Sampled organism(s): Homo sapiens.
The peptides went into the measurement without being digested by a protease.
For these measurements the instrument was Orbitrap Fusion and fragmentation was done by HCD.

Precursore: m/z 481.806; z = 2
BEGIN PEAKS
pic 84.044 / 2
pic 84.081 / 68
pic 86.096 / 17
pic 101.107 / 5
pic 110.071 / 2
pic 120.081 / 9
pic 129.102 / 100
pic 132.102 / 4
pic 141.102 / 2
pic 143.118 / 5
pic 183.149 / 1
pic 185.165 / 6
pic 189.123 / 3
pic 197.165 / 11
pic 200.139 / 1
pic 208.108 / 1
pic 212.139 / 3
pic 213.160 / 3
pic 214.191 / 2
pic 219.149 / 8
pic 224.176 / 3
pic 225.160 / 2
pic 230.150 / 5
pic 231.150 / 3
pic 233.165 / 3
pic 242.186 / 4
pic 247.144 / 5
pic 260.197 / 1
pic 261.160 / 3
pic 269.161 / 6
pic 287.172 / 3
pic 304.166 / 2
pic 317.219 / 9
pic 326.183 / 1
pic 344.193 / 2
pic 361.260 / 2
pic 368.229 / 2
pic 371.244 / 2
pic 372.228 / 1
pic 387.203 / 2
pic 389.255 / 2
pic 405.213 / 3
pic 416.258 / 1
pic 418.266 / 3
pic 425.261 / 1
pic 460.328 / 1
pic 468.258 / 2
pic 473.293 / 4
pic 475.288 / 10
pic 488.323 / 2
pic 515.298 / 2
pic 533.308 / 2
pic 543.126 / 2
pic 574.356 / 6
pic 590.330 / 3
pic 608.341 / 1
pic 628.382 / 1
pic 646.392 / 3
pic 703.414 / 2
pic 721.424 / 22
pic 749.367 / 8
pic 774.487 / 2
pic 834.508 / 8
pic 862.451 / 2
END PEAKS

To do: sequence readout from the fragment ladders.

With a charge of 2+, the precursor at m/z 481.806 amounts to 961.597 Da as a neutral molecule.

Beginning at water plus a proton (19.018), read the y ions from the C-terminus:
y1 132.102: +113.084 = L/I
y2 189.123: +57.021 = G
y3 317.219: +128.096 = K
y4 418.266: +101.047 = T
y5 475.288: +57.022 = G
y6 574.356: +99.068 = V
y7 721.424: +147.068 = F
y8 834.508: +113.084 = L/I
What is left from the last y ion to MH+: 128.10 = K

b fragments, read from the N-terminus, starting with one proton (1.007):
b2 242.186: +241.179 = maybe K + L/I; order not shown
b3 389.255: +147.069 = F
b4 488.323: +99.068 = V
b6 646.392: +158.069 = maybe A + S, or G + T; order not shown
b7 774.487: +128.095 = K
From the last b ion up to MH+ less water: 170.11 = maybe A + V, or G + L/I; order not shown

We match the spectrum to KIFVGTKGI, calculated mass 961.596 Da. These steps cannot tell L from I.

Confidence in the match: secure
Identified fragments:
  132.102 y1
  189.123 y2
  317.219 y3
  418.266 y4
  475.288 y5
  574.356 y6
  721.424 y7
  834.508 y8
  242.186 b2
  389.255 b3
  488.323 b4
  646.392 b6
  774.487 b7
  416.258 b8++
  703.414 y7-H2O
  224.176 b2-H2O
  225.160 b2-NH3
  371.244 b3-H2O
  372.228 b3-NH3
  628.382 b6-H2O
  101.107 a1
  214.191 a2
  361.260 a3
  460.328 a4
  473.293 prec-NH3++
  269.161 int GTK-H2O
  287.172 int GTK
  304.166 int FVG
  344.193 int GTKG
  405.213 int FVGT
  84.081 imm K-NH3
  86.096 imm L/I
  120.081 imm F